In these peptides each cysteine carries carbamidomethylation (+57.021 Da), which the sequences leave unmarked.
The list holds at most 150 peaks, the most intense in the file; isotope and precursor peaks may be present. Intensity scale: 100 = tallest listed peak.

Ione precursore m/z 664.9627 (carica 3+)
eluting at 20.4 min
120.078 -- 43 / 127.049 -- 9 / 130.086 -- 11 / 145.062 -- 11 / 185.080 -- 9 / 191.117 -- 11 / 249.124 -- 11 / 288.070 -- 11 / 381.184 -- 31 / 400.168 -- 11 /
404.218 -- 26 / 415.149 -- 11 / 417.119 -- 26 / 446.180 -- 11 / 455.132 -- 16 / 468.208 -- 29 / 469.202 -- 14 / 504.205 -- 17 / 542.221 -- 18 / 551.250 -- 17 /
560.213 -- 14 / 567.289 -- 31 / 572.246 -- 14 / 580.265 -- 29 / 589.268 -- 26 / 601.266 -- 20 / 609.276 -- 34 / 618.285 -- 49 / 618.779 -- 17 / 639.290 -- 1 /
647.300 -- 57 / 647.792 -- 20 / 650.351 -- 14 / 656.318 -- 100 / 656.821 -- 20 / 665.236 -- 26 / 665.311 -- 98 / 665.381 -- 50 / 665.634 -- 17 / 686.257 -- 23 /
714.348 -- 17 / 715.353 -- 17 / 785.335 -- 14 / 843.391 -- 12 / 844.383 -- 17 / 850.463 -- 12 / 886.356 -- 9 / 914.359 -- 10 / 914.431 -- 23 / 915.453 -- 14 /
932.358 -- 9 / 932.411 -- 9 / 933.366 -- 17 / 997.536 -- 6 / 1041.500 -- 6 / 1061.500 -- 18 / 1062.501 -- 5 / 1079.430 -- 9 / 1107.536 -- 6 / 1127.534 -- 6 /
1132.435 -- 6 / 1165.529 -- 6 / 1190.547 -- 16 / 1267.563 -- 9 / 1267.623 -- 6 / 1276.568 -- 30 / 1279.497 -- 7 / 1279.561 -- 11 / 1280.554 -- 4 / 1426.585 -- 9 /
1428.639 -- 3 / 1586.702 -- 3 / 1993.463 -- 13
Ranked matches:
1. DGDETSVVEFAEFVSSM(ox)K	0.99
Error: -0.4 ppm; Share of listed intensity explained: 26%; Backbone bonds with an ion: 9 of 17; Order taken from the database: D1-E4, T5-V8, S16-K18
Explained peaks:
mz,ion
120.078,F immonium
567.289,y5
381.184,y3
468.208,y4
417.119,b4
686.257,b7-H2O
914.431,y8
1061.500,y9
714.348,y6
844.383,y15-H2O²⁺
1190.547,y10
650.351,y6-CH4SO
785.335,b8-H2O
843.391,y7
130.086,y1-NH3
145.062,a2
914.359,b9-H2O
1426.585,b13
1062.501,y9 isotope

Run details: Conditions of this sample: organism: Physcomitrella patens. Digestion protease: trypsin. Mass spectrometer: TripleTOF 5600.